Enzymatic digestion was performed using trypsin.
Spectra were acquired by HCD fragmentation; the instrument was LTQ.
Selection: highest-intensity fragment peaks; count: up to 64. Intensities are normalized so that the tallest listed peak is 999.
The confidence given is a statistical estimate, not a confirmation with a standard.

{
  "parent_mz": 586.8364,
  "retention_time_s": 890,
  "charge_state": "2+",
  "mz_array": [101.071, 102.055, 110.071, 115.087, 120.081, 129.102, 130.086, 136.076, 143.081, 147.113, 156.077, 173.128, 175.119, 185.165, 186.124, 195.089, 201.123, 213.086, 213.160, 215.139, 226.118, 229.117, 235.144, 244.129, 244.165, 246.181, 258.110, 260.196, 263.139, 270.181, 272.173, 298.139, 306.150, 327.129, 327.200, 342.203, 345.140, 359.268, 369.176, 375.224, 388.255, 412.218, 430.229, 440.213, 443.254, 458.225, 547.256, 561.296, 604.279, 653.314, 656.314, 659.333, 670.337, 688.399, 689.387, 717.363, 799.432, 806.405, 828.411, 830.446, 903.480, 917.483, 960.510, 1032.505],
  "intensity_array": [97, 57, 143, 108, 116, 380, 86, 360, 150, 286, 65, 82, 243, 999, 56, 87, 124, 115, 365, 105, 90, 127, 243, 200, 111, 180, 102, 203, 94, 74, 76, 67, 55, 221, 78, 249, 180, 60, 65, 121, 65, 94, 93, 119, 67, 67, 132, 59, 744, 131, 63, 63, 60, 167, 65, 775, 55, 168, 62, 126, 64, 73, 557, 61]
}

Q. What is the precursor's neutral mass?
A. Subtract 1.00728 from the m/z and multiply the result by 2: 1171.658 Da.

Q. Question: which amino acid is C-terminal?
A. It is lysine (K).

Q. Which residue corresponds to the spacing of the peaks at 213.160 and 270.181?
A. The residue mass of glycine (G) is 57.021, which matches the gap of 57.021.

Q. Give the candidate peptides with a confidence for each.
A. LVGSQTGNGIVK 0.99

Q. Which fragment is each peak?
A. y1 147.11; y2 246.18; y3 359.27; y7 688.40; y9 903.48; y10 960.51; b2 213.16; b3 270.18; y1-H2O 129.10; y1-NH3 130.09; y8-NH3 799.43; a2 185.17; internal-VGS-H2O 226.12; internal-VGS 244.13; immonium Q 101.07
Likely co-fragmented peptide: AADSILGGNNSR, charge 2, m/z 587.79; its peaks: b2 143.08; y1 175.12; b3 258.11; b4 345.14; b5 458.23; y5 547.26; y6 604.28; y7 717.36; y8 830.45; y9 917.48; y10 1032.51